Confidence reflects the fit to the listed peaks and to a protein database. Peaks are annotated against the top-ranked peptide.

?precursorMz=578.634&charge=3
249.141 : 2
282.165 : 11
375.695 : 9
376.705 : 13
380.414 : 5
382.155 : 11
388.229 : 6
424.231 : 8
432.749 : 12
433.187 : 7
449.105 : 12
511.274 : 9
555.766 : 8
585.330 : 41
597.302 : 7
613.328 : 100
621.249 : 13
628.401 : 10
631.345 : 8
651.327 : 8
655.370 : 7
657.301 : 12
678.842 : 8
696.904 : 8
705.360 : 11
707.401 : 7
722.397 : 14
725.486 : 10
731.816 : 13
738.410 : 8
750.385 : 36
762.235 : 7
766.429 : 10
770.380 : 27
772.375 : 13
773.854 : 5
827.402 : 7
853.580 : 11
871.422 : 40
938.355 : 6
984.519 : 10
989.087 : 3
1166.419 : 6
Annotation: y6 (770.38), y7 (871.42), y8 (984.52), b5 (613.33), b6 (750.39), b6++ (375.70), b9++ (511.27), a5 (585.33)
Proposed sequence: VRDIEHLTGLDFYR (90%)
Chemical formula: C78H120N22O23
Monoisotopic mass: 1732.8897 Da
Cleavages seen: 5 of 13
Protein: Autotaxin (Enpp2, Q9R1E6)
Location: 826-839
Organism: Mus musculus
Measured neutral mass: 1732.880 Da

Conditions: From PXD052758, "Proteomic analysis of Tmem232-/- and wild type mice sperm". The sample was sourced from Mus musculus. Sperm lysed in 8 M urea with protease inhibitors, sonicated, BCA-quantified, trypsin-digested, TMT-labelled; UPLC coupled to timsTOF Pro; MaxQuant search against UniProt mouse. Protease for the digest: trypsin. Which instrument? timsTOF Pro. The software merged each recognised isotope cluster into one peak at charge 1.